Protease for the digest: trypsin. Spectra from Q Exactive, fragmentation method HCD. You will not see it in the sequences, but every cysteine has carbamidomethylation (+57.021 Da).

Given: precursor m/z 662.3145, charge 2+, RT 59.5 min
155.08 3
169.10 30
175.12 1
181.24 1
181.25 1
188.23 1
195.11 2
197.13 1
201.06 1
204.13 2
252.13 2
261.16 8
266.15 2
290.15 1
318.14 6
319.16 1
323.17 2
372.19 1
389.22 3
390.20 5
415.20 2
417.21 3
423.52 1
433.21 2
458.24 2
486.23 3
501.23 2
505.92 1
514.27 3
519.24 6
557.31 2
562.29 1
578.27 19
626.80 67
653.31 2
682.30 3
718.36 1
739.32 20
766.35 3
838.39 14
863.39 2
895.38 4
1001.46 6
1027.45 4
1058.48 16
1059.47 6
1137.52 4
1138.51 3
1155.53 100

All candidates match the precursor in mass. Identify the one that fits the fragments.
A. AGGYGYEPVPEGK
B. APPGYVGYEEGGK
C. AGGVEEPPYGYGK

B
A count of matched b and y ions gives 2 for A, 17 for B and 2 for C.

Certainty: 0.99
Peak assignments: 155.08 int PG, 169.10 b2, 195.11 int PP, 204.13 y2, 252.13 int PPG, 261.16 y3, 266.15 b3, 318.14 int PGY, 323.17 b4, 372.19 y4-H2O, 390.20 y4, 415.20 int PPGY, 417.21 int PGYV, 458.24 a5, 486.23 b5, 501.23 y9++, 514.27 int PPGYV, 519.24 y5, 578.27 y11++, 626.80 y12++, 653.31 parent-H2O++, 682.30 y6, 739.32 y7, 838.39 y8, 1001.46 y9, 1058.48 y10, 1137.52 y11-H2O, 1138.51 y11-NH3, 1155.53 y11